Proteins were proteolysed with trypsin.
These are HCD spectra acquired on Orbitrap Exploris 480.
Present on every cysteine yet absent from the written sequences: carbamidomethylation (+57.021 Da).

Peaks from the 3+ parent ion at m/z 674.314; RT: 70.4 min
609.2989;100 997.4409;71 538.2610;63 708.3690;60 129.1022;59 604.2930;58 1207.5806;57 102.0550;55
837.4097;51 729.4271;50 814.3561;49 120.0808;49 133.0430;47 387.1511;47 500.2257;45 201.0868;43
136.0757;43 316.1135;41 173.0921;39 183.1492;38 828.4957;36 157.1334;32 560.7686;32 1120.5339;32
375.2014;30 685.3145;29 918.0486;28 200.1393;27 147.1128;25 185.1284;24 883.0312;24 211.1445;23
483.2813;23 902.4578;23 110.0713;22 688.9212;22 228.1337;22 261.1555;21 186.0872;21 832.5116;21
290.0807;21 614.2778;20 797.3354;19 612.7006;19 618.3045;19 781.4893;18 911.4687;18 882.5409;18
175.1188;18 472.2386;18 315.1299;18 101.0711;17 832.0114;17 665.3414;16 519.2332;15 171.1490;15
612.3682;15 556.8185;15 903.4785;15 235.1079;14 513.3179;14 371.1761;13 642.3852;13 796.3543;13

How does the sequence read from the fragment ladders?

The precursor has m/z 674.314 and charge 3+, which gives a neutral mass of 2019.920 Da.

Reading from the C-terminal end, the y series starts at water plus a proton (19.018):
y1 147.1128: +128.0950 = K
y2 261.1555: +114.0427 = N
y3 375.2014: +114.0459 = N
y4 538.2610: +163.0596 = Y
y5 609.2989: +71.0379 = A
y6 708.3690: +99.0701 = V
y7 837.4097: +129.0407 = E
y8 997.4409: +160.0312 = C(+57.02)
y10 1207.5806: +210.1397 = possibly L/I + P (order not shown)
Gap from the last y ion to MH+: 813.35 = a gap of unknown composition

Here is the b series, read from the N-terminus and starting from a proton (1.007):
b2 201.0868: +200.0795 = possibly A + E (order not shown)
b3 316.1135: +115.0267 = D
b4 387.1511: +71.0376 = A
b6 614.2778: +227.1267 = possibly A + R, or L/I + N, or Q + V (order not shown)
b7 685.3145: +71.0367 = A
b8 814.3561: +129.0416 = E

Partial sequence: (200.0795 Da)DA(227.1267 Da)AE(210.1397 Da)CEVAYNNK.

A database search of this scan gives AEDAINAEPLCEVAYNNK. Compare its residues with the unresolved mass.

AE weighs 200.080, for the gap of 200.0795.
IN weighs 227.127, for the gap of 227.1267.
PL weighs 210.137, for the gap of 210.1397.
Whole peptide: calculated 2019.921 Da, measured 2019.920.

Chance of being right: 99%
Fragment matches:
m/z 147.1128: y1
m/z 261.1555: y2
m/z 375.2014: y3
m/z 538.2610: y4
m/z 609.2989: y5
m/z 708.3690: y6
m/z 837.4097: y7
m/z 997.4409: y8
m/z 1207.5806: y10
m/z 604.2930: y10++
m/z 201.0868: b2
m/z 316.1135: b3
m/z 387.1511: b4
m/z 614.2778: b6
m/z 685.3145: b7
m/z 814.3561: b8
m/z 129.1022: y1-H2O
m/z 796.3543: b8-H2O
m/z 797.3354: b8-NH3
m/z 173.0921: a2
m/z 157.1334: int(AI-CO)
m/z 183.1492: int(PL-CO)
m/z 185.1284: int(AI)
m/z 186.0872: int(NA)
m/z 200.1393: int(IN-CO)
m/z 211.1445: int(PL)
m/z 228.1337: int(IN)
m/z 235.1079: int(AY)
m/z 290.0807: int(CE)
m/z 315.1299: int(NAE)
m/z 371.1761: int(PLC)
m/z 102.0550: imm. E
m/z 133.0430: imm. C(cam)
m/z 136.0757: imm. Y